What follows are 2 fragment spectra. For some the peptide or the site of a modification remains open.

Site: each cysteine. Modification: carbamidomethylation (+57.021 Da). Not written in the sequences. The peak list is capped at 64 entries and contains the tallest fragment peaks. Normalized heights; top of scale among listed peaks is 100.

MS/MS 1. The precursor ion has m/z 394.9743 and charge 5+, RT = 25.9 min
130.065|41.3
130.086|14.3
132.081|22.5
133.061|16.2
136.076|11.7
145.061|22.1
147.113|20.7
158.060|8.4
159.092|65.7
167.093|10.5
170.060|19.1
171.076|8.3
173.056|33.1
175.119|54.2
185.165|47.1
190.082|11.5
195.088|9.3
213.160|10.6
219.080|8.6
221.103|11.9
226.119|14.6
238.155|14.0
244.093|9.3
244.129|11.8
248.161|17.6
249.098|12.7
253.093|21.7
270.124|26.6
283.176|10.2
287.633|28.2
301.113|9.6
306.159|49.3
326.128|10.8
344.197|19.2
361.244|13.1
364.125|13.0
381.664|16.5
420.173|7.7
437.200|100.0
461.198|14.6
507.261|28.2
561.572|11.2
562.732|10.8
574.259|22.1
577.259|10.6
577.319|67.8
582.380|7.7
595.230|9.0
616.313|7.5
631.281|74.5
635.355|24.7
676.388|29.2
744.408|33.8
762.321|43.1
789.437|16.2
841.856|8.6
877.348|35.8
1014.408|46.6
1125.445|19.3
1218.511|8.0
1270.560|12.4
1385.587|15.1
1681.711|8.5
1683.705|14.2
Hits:
1) VGDQWDKQHDMGHMMR (secure, 99%)
Bond coverage: 10 of 15
From protein: Fibronectin (FN1, Q28377)
Observed mass: 1969.835 Da
Peaks accounted for: 437.200 -> y3 | 631.281 -> y5 | 159.092 -> imm(W) | 175.119 -> y1 | 306.159 -> y2 | 1014.408 -> y8 | 762.321 -> y6 | 877.348 -> y7 | 173.056 -> int GD | 287.633 -> y4(2+) | 574.259 -> y4 | 145.061 -> int GD-CO | 253.093 -> int HD | 1125.445 -> y9-NH3 | 381.664 -> y6(2+) | 1385.587 -> y11 | 1270.560 -> y10 | 244.129 -> a3 | 326.128 -> int MGH | 562.732 -> y9-H2O(2+) | 167.093 -> int GH-CO | 301.113 -> int GDQ | 244.093 -> int DQ | 195.088 -> int GH | 841.856 -> y13-NH3(2+) | 1681.711 -> y13-H2O | 420.173 -> y3-NH3

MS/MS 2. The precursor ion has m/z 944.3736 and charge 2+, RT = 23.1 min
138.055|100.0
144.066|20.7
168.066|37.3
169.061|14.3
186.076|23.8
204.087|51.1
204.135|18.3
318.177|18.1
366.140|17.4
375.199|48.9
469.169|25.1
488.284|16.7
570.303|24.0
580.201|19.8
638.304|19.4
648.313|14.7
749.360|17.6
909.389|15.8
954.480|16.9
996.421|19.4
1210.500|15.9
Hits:
1) QGENGQM[+15.9949]MSCTCLGNGK (uncertain, 60%)
2) QGENGQMM[+15.9949]SCTCLGNGK (outside chance, 35%)
From protein: Fibronectin (FN1, Q28377)
Observed mass: 1886.733 Da
Peaks accounted for under the best match: 375.199 -> y4 | 469.169 -> b5-NH3 | 996.421 -> y9 | 204.135 -> y2 | 318.177 -> y3 | 749.360 -> y7 | 488.284 -> y5 | 1210.500 -> y11-CH4SO | 909.389 -> y8 | 648.313 -> y6 | 169.061 -> b2-NH3

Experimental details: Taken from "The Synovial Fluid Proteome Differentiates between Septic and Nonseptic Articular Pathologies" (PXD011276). Taxonomy: Equus caballus. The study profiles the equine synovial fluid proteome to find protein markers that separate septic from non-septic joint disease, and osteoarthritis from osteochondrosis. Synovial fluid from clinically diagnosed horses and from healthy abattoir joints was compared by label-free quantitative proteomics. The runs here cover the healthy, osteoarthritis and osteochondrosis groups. Conditions of this sample: material: synovial fluid; health: osteochondrosis; extract: ProteoMiner low-abundance protein enrichment, on-bead tryptic digest. Proteins were proteolysed with trypsin. Source instrument: Q Exactive.